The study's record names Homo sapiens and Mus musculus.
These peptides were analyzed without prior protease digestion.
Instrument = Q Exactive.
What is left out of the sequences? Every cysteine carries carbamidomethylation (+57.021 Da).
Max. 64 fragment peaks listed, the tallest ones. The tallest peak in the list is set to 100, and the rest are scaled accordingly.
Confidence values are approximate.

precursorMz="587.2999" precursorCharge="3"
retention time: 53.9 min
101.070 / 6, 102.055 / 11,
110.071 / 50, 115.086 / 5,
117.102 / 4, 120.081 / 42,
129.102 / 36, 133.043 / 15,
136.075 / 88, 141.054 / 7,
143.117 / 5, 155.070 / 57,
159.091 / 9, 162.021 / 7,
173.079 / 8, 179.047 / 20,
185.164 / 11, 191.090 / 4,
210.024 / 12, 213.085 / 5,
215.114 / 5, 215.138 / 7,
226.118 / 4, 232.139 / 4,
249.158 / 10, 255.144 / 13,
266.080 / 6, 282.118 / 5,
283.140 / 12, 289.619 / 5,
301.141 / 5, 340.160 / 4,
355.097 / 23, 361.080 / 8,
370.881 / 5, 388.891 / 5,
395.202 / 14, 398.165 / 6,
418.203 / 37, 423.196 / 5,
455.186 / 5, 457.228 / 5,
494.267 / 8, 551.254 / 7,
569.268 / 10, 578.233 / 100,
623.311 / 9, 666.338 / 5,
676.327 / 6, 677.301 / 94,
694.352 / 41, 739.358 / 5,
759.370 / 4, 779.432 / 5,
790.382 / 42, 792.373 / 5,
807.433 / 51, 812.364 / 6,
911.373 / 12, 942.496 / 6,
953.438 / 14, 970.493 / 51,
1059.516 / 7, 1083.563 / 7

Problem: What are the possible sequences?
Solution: GSHLVEALYLVCGERG
Conf.: 99%

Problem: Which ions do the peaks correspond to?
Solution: 232.14 is y2; 418.20 is y4; 578.23 is y5; 289.62 is y5 2+; 677.30 is y6; 790.38 is y7; 953.44 is y8; 282.12 is b3; 395.20 is b4; 494.27 is b5; 623.31 is b6; 694.35 is b7; 807.43 is b8; 970.49 is b9; 1083.56 is b10; 215.11 is y2-NH3; 676.33 is b7-H2O; 779.43 is a8; 942.50 is a9; 102.06 is imm E; 110.07 is imm H; 133.04 is imm C(cam); 136.08 is imm Y

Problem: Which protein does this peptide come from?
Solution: Insulin, isoform 2 (INS-IGF2, F8WCM5, Homo sapiens), residues 32 to 47 (shared; other genes: 2).